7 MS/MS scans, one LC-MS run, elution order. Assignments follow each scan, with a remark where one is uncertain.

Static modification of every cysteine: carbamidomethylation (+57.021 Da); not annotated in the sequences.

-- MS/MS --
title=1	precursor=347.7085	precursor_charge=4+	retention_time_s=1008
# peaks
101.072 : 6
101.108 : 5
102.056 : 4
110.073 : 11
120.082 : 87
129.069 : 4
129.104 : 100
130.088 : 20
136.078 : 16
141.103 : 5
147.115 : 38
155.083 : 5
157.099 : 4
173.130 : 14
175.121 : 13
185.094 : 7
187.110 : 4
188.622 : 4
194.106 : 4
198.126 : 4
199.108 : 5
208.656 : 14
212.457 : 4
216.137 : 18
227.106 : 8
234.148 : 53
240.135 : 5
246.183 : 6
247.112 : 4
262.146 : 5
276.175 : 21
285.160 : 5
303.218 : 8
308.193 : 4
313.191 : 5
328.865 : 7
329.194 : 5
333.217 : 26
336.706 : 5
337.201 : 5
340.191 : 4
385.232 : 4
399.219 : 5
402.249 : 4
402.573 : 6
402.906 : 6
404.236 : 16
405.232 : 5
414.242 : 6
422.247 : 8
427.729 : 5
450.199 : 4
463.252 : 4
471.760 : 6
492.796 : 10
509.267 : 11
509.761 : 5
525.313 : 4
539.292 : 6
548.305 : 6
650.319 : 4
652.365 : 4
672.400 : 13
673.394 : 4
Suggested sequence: FKQPSKPEIVSK (0.99)
Modifications: none | Monoisotopic mass: 1386.7871 Da | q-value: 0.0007 | Peptide ends: one end was not made by the enzyme
Explained peaks: Q immonium = 101.07, K immonium = 101.11, E immonium = 102.06, F immonium = 120.08, y1-H2O+ = 129.10, y1-NH3+ = 130.09, y1+ = 147.12, int. PS-CO = 157.10, int. PS = 185.09, int. VS = 187.11, b3-NH3++ = 194.11, int. PE-CO = 199.11, y2-H2O+ = 216.14, int. PE = 227.11, y2+ = 234.15, b2+ = 276.18, int. PSK = 313.19, y9+++ = 328.87, y3+ = 333.22, y6++ = 336.71, int. PEI = 340.19, b3+ = 404.24, b8-NH3++ = 463.25, b8++ = 471.76, y9++ = 492.80, int. PSKPE = 539.29, y10-NH3++ = 548.31, y6+ = 672.40

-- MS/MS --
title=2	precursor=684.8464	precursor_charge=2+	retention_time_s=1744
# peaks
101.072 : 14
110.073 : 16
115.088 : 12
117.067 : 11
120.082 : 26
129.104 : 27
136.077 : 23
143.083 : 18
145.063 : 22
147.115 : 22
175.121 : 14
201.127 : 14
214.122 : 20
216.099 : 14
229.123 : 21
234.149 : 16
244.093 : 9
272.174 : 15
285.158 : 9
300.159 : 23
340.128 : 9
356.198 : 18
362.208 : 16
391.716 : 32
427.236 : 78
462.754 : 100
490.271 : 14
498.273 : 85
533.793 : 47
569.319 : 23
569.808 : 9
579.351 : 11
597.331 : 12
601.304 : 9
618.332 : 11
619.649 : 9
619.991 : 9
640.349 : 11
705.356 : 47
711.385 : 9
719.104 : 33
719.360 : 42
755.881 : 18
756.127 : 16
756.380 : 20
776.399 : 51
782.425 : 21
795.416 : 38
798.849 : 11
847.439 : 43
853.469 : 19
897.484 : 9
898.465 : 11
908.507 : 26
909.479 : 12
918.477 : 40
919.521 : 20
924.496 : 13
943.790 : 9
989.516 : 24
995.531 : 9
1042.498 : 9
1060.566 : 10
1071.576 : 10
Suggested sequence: LDENNVSSYLSK (0.50)
Explained peaks: y1-H2O+ = 129.10, Y immonium = 136.08, y1+ = 147.12, a2+ = 201.13, y2+ = 234.15, y5+ = 597.33, y8+ = 897.48

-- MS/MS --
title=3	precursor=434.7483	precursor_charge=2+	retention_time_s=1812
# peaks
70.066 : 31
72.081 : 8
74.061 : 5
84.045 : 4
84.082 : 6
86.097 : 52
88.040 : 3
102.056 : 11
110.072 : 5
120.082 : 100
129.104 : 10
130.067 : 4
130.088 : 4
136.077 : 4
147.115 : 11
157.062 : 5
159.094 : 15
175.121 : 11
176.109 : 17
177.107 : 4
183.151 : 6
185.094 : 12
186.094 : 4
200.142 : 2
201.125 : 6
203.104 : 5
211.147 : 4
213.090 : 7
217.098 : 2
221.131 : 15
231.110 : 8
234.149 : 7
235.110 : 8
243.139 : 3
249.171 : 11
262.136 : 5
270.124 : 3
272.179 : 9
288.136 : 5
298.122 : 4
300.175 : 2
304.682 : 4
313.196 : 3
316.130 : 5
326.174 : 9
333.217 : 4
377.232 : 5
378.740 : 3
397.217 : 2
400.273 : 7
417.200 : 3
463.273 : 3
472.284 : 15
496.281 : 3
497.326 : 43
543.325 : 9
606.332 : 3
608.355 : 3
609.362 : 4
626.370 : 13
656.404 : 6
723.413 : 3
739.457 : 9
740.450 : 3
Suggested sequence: DPLAPLDK (0.85)
Modifications: none | Monoisotopic mass: 867.4702 Da | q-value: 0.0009 | Peptide ends: one end was not made by the enzyme
Explained peaks: P immonium = 70.07, K-NH3 immonium = 84.08, L/I immonium = 86.10, a1+ = 88.04, y1-H2O+ = 129.10, y1-NH3+ = 130.09, y1+ = 147.12, a2+ = 185.09, b2+ = 213.09, y2+ = 262.14, b3+ = 326.17, y7++ = 377.23, b4+ = 397.22, y4+ = 472.28, y5+ = 543.33, y6+ = 656.40

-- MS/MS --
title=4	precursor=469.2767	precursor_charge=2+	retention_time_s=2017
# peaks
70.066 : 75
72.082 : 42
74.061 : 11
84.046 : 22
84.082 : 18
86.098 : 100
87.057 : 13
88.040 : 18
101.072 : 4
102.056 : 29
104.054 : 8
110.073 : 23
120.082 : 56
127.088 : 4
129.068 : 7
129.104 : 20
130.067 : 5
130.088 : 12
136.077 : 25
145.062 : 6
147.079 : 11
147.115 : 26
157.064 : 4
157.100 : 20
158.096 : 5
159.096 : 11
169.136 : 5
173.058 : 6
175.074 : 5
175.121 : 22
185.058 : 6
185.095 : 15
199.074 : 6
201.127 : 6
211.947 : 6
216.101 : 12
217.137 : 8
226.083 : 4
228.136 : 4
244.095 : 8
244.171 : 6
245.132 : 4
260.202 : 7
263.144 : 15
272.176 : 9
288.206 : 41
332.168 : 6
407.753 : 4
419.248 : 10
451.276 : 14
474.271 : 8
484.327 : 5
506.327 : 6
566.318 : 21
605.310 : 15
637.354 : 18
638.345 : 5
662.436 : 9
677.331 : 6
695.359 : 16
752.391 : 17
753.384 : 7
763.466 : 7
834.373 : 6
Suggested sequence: SSTGVLFVK (0.45)
Explained peaks: V immonium = 72.08, T immonium = 74.06, K-NH3 immonium = 84.08, L/I immonium = 86.10, F immonium = 120.08, y1-H2O+ = 129.10, y1-NH3+ = 130.09, a2+ = 147.08, y1+ = 147.12, b2-H2O+ = 157.06, b2+ = 175.07, y4+ = 506.33, y6+ = 662.44, y7+ = 763.47

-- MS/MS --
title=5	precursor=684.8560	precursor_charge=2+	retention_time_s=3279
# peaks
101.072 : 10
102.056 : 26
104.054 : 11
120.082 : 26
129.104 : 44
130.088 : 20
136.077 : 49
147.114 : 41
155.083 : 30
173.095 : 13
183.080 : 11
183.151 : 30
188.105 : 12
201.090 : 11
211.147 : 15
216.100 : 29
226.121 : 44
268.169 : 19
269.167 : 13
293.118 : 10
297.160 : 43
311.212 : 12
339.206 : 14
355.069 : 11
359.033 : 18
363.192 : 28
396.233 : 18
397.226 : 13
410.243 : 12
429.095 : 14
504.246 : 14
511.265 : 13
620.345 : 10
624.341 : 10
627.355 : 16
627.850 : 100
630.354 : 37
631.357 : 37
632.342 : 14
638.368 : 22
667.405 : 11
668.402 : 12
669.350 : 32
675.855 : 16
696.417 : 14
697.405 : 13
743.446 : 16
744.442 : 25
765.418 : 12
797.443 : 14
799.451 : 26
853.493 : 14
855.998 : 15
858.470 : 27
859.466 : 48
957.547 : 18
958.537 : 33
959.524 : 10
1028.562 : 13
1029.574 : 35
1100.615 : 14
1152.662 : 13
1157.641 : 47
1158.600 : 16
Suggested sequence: EAEELKPFFMK (0.35)
Explained peaks: a1+ = 102.06, M immonium = 104.05, F immonium = 120.08, y1-H2O+ = 129.10, y1-NH3+ = 130.09, y1+ = 147.11, a2+ = 173.10, b2+ = 201.09, y5+ = 669.35, precursor-H2O++ = 675.86, y6+ = 797.44

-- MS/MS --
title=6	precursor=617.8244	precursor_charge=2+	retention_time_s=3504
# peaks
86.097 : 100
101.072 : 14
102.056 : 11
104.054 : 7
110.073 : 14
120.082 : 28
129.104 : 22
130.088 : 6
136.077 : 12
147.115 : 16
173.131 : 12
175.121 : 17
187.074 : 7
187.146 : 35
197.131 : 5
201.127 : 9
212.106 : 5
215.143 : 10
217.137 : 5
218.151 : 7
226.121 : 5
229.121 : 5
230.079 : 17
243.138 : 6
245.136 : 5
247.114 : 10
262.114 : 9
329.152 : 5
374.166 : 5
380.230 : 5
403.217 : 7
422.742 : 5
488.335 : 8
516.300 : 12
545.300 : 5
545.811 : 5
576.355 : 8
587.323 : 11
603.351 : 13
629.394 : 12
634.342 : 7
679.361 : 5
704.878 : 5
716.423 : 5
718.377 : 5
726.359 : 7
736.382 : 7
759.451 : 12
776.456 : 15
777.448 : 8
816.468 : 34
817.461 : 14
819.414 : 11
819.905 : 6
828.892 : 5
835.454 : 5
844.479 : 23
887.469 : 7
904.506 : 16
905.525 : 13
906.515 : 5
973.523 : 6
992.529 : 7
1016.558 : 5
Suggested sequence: FNEPLSMLQR (0.65)
Explained peaks: L/I immonium = 86.10, Q immonium = 101.07, E immonium = 102.06, M immonium = 104.05, F immonium = 120.08, y1+ = 175.12, y7++ = 422.74, y5+ = 634.34, y7+ = 844.48, y8+ = 973.52

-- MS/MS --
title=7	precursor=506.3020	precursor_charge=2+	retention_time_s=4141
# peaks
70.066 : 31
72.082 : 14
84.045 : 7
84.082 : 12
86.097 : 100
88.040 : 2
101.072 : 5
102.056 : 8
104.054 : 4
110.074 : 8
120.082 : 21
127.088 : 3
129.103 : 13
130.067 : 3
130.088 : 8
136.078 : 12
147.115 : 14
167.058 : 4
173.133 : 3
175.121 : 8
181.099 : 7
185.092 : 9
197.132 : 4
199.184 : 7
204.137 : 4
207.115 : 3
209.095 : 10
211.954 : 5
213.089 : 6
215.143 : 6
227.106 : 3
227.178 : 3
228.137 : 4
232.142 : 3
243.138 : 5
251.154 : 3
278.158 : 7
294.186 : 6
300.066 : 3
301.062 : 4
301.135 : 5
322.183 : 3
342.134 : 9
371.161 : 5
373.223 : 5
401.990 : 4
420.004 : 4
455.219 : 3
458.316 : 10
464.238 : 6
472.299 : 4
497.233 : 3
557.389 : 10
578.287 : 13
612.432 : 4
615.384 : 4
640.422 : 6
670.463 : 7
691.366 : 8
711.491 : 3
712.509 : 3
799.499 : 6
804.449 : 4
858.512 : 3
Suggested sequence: DPELVLLGR (0.70)
Explained peaks: P immonium = 70.07, V immonium = 72.08, E-H2O immonium = 84.05, L/I immonium = 86.10, a1+ = 88.04, E immonium = 102.06, y1+ = 175.12, a2+ = 185.09, int. LL-CO = 199.18, int. PE-H2O = 209.10, b2+ = 213.09, int. EL-CO = 215.14, int. PE = 227.11, int. LL = 227.18, y2+ = 232.14, int. EL = 243.14, b3+ = 342.13, b4+ = 455.22, y4+ = 458.32, y5+ = 557.39, y6+ = 670.46, y7+ = 799.50

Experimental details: The sample comes from Homo sapiens. The sample: strain: HK-2; material: cells. The proteins were cleaved with trypsin. The instrument was Q Exactive, and the fragmentation method was HCD.